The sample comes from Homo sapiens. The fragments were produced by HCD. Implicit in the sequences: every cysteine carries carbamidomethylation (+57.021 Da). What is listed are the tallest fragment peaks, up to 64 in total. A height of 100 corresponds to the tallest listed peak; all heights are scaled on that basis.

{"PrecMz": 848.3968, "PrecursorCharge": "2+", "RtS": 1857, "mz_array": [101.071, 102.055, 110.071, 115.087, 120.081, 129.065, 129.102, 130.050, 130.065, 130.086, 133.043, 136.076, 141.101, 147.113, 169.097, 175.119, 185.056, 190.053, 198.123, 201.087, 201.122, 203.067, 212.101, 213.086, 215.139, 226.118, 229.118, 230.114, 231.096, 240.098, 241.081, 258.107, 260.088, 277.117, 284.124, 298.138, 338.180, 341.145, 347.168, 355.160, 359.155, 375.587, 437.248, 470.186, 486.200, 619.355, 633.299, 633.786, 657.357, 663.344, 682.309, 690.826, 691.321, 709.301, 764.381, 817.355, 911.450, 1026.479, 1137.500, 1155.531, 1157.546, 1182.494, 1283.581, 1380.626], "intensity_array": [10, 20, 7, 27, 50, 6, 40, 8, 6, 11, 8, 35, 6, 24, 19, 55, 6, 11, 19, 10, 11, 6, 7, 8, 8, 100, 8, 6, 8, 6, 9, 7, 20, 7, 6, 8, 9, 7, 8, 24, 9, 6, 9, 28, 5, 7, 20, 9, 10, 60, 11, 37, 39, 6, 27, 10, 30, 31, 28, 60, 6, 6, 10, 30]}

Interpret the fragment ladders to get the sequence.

Neutral mass 1694.779 Da (precursor m/z 848.3968, 2+).

y-ion ladder, read starting at the C-terminus, from H2O plus a proton (19.018):
y1 175.119: +156.101 = R
y2 338.180: +163.061 = Y
y3 437.248: +99.068 = V
y5 663.344: +226.096 = a gap that fits E + P (order open)
y6 764.381: +101.037 = T
y7 911.450: +147.069 = F
y8 1026.479: +115.029 = D
y9 1155.531: +129.052 = E
y10 1283.581: +128.050 = Q
y11 1380.626: +97.045 = P
Last y ion to whole peptide (MH+): 315.16 = a gap, left open

Partial sequence: [gap 315.16]PQEDFT[gap 226.096]VYR.

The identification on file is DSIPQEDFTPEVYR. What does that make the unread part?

315.16 Da is DSI, whose residues add up to 315.143.
226.096 Da is PE, whose residues add up to 226.095.
Whole peptide: calculated 1694.779 Da, measured 1694.779.

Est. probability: 99%
What each peak is: y1 (175.119), y2 (338.180), y3 (437.248), y5 (663.344), y6 (764.381), y7 (911.450), y8 (1026.479), y9 (1155.531), y10 (1283.581), y11 (1380.626), y11^2+ (690.826), b2 (203.067), y9-H2O (1137.500), y10-H2O^2+ (633.299), y10-NH3^2+ (633.786), y11-NH3^2+ (682.309), b2-H2O (185.056), b3-H2O (298.138), int(PQ-CO) (198.123), int(SI) (201.122), int(PQ) (226.118), int(EV) (229.118), int(QE-CO) (230.114), int(QE-H2O) (240.098), int(QE) (258.107), int(PQE) (355.160), int(PQED) (470.186), Q immonium (101.071), E immonium (102.055), F immonium (120.081), Y immonium (136.076)